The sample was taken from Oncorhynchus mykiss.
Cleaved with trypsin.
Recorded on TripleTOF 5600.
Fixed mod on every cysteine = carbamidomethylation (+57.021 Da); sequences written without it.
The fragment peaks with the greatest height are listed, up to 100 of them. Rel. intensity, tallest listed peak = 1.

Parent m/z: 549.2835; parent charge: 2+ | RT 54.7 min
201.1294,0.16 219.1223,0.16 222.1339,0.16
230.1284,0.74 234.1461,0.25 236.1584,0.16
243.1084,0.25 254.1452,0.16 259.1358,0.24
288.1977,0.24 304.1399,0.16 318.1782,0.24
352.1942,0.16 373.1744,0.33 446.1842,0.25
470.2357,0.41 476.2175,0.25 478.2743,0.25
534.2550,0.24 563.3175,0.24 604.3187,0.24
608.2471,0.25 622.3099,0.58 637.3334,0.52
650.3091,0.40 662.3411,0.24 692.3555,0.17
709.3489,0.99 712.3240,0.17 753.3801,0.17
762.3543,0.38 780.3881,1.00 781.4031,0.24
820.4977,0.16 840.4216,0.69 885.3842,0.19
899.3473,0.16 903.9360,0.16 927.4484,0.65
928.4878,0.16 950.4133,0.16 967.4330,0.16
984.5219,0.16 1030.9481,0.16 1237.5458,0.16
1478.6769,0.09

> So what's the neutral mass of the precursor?
With 1.00728 as the proton mass, (m/z − 1.00728) × 2 = 1096.552 Da.

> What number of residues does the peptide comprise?
Its length is 11 residues.

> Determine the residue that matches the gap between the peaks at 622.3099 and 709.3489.
The separation is 87.0390, consistent with serine (S) at residue mass 87.0320.

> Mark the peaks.
780.3881 y8 | 709.3489 y7 | 927.4484 y9 | 622.3099 y6 | 478.2743 y4 | 234.1461 y2 | 318.1782 b3 | 604.3187 y6-H2O

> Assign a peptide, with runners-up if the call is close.
GIFASGSPFSK
Assignment confidence: 99%

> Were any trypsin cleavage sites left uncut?
None were missed.